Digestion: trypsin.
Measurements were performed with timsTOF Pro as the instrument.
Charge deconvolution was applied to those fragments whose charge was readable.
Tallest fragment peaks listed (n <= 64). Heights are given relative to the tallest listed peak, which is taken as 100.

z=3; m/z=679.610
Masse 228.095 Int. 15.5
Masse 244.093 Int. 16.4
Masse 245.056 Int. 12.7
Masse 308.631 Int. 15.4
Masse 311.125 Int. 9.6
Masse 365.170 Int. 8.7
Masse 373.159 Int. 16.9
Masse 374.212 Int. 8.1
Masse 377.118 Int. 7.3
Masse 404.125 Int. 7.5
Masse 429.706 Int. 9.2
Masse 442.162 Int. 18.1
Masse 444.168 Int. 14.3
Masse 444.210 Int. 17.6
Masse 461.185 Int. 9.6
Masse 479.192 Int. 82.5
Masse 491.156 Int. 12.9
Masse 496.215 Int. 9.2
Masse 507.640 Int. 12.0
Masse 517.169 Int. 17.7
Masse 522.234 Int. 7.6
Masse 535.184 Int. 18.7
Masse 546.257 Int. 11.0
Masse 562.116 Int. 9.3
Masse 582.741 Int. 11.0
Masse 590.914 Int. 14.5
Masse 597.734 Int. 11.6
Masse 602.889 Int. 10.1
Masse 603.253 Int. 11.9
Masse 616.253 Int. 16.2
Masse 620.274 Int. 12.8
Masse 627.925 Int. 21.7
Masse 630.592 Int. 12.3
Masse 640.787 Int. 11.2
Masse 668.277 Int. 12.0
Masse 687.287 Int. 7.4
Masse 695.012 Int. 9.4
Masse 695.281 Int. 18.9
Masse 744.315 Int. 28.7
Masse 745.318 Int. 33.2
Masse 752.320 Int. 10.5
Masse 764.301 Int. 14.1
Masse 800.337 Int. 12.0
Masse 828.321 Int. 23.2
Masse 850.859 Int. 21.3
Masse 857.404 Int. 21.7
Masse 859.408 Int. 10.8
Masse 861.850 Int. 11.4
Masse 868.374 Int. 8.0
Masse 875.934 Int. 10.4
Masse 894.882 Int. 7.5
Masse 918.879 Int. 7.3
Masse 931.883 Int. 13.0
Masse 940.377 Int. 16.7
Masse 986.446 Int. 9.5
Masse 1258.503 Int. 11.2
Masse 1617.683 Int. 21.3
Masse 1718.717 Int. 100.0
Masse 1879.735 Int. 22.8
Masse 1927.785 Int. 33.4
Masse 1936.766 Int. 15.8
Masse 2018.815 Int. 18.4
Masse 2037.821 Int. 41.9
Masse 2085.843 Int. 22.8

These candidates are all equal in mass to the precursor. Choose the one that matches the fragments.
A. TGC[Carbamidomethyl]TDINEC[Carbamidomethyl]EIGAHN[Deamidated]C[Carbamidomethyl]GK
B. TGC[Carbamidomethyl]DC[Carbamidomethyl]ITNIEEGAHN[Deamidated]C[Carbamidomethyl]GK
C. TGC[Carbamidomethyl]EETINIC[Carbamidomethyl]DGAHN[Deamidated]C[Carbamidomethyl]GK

A = TGC[Carbamidomethyl]TDINEC[Carbamidomethyl]EIGAHN[Deamidated]C[Carbamidomethyl]GK. Matched b and y fragment ions: 11 for A, 6 for B and 6 for C.

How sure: 90%
Ions assigned: {"308.63": "y5++", "377.12": "int C[Carbamidomethyl]TD", "404.13": "int NEC[Carbamidomethyl]", "444.21": "int TDIN", "461.19": "y4-H2O+", "479.19": "y4+", "517.17": "b5-H2O+", "535.18": "b5+", "616.25": "y5+", "687.29": "y6+", "695.28": "y12++", "744.32": "y7+", "800.34": "y14-H2O++", "828.32": "b15-H2O++", "850.86": "y15-H2O++", "857.40": "y8+", "986.45": "y9+", "1258.50": "y11-NH3+", "1617.68": "y14+", "1718.72": "y15+"}